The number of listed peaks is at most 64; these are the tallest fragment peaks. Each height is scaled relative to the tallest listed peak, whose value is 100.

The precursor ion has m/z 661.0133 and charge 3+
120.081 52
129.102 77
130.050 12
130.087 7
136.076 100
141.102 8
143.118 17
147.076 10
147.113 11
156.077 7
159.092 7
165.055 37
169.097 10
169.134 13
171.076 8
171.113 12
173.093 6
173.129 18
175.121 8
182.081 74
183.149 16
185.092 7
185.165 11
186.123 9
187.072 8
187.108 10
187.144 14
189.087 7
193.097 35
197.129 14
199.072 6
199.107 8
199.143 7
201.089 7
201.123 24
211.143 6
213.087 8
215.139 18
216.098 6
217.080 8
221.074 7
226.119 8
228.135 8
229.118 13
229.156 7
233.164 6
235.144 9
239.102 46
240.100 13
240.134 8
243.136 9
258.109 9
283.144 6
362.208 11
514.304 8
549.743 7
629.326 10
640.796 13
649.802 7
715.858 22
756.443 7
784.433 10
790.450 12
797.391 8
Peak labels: y1 +Y 182.081, y2 +G 239.102, b5 514.304, b6 +D 629.326, imm Y 136.076
Candidate peptides:
#1 KTANVDSKVQQELTSLGY, 60%
Precursor neutral mass: 1980.018 Da

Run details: Proteins were digested with trypsin. Analysis was carried out on Q Exactive.